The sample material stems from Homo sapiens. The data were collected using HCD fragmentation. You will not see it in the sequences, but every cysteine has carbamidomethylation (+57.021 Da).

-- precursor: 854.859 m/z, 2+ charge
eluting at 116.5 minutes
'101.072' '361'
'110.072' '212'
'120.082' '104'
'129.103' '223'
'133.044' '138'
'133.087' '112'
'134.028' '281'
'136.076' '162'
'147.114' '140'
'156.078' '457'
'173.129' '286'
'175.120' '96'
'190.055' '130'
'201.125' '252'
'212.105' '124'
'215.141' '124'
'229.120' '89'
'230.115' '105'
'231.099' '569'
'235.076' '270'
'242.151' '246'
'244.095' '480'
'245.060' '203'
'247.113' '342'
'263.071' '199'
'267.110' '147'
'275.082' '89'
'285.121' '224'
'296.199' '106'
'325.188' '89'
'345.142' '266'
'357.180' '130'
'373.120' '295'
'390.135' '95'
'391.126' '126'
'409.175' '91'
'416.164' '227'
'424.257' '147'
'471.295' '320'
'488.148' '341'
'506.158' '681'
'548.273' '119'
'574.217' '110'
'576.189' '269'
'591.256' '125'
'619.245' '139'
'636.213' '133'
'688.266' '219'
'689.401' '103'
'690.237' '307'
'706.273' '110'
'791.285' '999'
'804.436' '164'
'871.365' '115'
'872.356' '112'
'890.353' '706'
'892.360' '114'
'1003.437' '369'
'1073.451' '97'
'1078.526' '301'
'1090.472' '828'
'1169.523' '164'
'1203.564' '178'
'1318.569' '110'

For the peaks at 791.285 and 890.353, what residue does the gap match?
Spacing 99.068 -> valine (V), residue mass 99.068.

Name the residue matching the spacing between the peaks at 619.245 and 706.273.
The gap equals 87.028 and corresponds to serine (S), which has a residue mass of 87.032.

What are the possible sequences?
CTQ(+0.98)DLSLVTNCMEH [firm, 99%]

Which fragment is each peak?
[(156.078, "y1"), (285.121, "y2"), (416.164, "y3"), (576.189, "y4"), (690.237, "y5"), (791.285, "y6"), (890.353, "y7"), (1003.437, "y8"), (1090.472, "y9"), (1203.564, "y10"), (391.126, "b3"), (506.158, "b4"), (619.245, "b5"), (706.273, "b6"), (267.110, "y2-H2O"), (1073.451, "y9-NH3"), (373.120, "b3-H2O"), (488.148, "b4-H2O"), (688.266, "b6-H2O"), (133.044, "a1"), (173.129, "LS-CO internal"), (201.125, "LS internal"), (229.120, "DL internal"), (231.099, "TQ(+0.98) internal"), (275.082, "NC internal"), (110.072, "imm(H)")]

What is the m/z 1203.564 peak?
The m/z 1203.564 peak is y10, meaning the last 10 residues (LSLVTNCMEH), charge 1+.

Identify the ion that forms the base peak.
m/z 791.285 is y6: the last 6 residues (TNCMEH), charge 1+.

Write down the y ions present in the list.
y1, y2, y3, y4, y5, y6, y7, y8, y9 and y10.

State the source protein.
Retinol dehydrogenase 16 (RDH16, O75452), residues 257 to 270.